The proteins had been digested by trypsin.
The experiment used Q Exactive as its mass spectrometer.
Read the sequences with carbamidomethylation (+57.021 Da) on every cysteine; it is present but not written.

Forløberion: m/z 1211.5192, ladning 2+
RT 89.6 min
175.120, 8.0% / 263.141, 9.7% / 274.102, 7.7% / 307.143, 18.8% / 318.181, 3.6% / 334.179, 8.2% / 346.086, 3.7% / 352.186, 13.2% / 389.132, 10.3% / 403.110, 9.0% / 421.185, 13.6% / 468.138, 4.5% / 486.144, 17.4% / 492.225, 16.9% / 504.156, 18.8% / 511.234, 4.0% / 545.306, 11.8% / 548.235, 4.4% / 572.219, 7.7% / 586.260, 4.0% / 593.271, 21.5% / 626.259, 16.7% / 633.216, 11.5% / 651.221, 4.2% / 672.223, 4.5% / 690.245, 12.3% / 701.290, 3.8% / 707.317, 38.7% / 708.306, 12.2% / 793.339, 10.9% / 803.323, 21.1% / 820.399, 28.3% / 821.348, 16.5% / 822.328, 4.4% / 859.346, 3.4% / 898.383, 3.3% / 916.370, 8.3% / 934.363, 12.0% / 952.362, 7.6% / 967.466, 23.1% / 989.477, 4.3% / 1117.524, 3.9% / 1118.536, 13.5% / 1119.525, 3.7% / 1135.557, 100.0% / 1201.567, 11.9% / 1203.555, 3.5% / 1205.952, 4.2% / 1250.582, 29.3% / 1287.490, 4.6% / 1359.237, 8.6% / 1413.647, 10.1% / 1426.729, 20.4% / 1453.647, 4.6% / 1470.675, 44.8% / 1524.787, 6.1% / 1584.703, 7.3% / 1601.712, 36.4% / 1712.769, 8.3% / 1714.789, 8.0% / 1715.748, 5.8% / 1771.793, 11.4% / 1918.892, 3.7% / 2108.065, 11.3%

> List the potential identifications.
TGDDDFGLMGYDPAFLNTANCK
Chance of being right: 0.99

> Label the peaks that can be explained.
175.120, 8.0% ? / 263.141, 9.7% ? / 274.102, 7.7% b3 / 307.143, 18.8% y2 / 318.181, 3.6% FGL internal / 334.179, 8.2% ? / 346.086, 3.7% DDD internal / 352.186, 13.2% ? / 389.132, 10.3% b4 / 403.110, 9.0% GDDD internal / 421.185, 13.6% y3 / 468.138, 4.5% ? / 486.144, 17.4% b5-H2O / 492.225, 16.9% y4 / 504.156, 18.8% b5 / 511.234, 4.0% ? / 545.306, 11.8% ? / 548.235, 4.4% ? / 572.219, 7.7% ? / 586.260, 4.0% ? / 593.271, 21.5% y5 / 626.259, 16.7% ? / 633.216, 11.5% b6-H2O / 651.221, 4.2% b6 / 672.223, 4.5% ? / 690.245, 12.3% b7-H2O / 701.290, 3.8% ? / 707.317, 38.7% y6 / 708.306, 12.2% ? / 793.339, 10.9% a8 / 803.323, 21.1% b8-H2O / 820.399, 28.3% y7 / 821.348, 16.5% b8 / 822.328, 4.4% ? / 859.346, 3.4% ? / 898.383, 3.3% ? / 916.370, 8.3% ? / 934.363, 12.0% b9-H2O / 952.362, 7.6% b9 / 967.466, 23.1% y8 / 989.477, 4.3% ? / 1117.524, 3.9% y10-H2O / 1118.536, 13.5% y10-NH3 / 1119.525, 3.7% ? / 1135.557, 100.0% y10 / 1201.567, 11.9% ? / 1203.555, 3.5% ? / 1205.952, 4.2% ? / 1250.582, 29.3% y11 / 1287.490, 4.6% b12 / 1359.237, 8.6% ? / 1413.647, 10.1% y12 / 1426.729, 20.4% ? / 1453.647, 4.6% y13-NH3 / 1470.675, 44.8% y13 / 1524.787, 6.1% ? / 1584.703, 7.3% y14-NH3 / 1601.712, 36.4% y14 / 1712.769, 8.3% ? / 1714.789, 8.0% y15 / 1715.748, 5.8% b16 / 1771.793, 11.4% y16 / 1918.892, 3.7% y17 / 2108.065, 11.3% ?

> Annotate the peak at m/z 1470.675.
You are looking at y13 at m/z 1470.675, which corresponds to the last 13 residues (GYDPAFLNTANCK), charge 1+.

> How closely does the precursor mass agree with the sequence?
-0.6 ppm, based on a calculated m/z of 1211.5199.

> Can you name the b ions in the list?
b3, b4, b5, b6, b8, b9, b12 and b16.

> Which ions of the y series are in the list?
y2, y3, y4, y5, y6, y7, y8, y10, y11, y12, y13, y14, y15, y16 and y17.